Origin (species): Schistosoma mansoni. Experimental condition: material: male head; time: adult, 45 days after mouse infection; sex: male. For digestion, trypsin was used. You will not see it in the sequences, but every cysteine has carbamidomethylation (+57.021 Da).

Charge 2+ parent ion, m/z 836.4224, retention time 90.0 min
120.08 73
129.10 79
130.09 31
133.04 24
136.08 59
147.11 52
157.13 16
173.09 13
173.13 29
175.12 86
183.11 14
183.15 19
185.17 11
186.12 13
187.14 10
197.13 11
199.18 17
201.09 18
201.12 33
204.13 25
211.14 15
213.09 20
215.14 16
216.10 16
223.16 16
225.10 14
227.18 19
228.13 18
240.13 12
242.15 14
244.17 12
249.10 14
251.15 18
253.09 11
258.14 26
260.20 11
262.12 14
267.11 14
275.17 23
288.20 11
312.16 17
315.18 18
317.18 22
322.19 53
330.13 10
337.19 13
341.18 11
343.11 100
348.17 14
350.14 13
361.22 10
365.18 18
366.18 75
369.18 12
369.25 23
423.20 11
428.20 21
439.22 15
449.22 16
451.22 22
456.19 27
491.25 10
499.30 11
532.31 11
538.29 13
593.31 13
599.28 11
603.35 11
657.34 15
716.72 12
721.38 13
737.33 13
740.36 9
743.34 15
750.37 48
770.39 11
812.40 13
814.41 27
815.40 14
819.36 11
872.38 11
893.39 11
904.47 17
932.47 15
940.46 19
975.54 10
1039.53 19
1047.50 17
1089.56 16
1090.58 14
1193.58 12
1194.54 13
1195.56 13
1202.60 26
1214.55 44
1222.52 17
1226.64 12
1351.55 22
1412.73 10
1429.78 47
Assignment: VEHLNFAEEAGSLAGK, probability 99%
Modifications: none | Calculated mass: 1670.8264 Da | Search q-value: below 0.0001 | Source protein: Disulfide oxidoreductase, putative (A0A3Q0KMX7) | Location: 629-644 | Species: Schistosoma mansoni | Neutral mass: 1670.830 Da | Order not shown by the fragments: V1-H3, A7-E8, S12-L13
Explained peaks: immonium F = 120.08; y1-H2O = 129.10; y1-NH3 = 130.09; y1 = 147.11; y2-H2O = 186.12; a2 = 201.12; y2 = 204.13; AGS internal = 216.10; LAG internal = 242.15; y3-NH3 = 258.14; y3 = 275.17; AEE internal = 330.13; b3-H2O = 348.17; b3 = 366.18; y6 = 532.31; b5 = 593.31; b11^2+ = 599.28; y7 = 603.35; y10 = 932.47; b8 = 940.46; y12 = 1193.58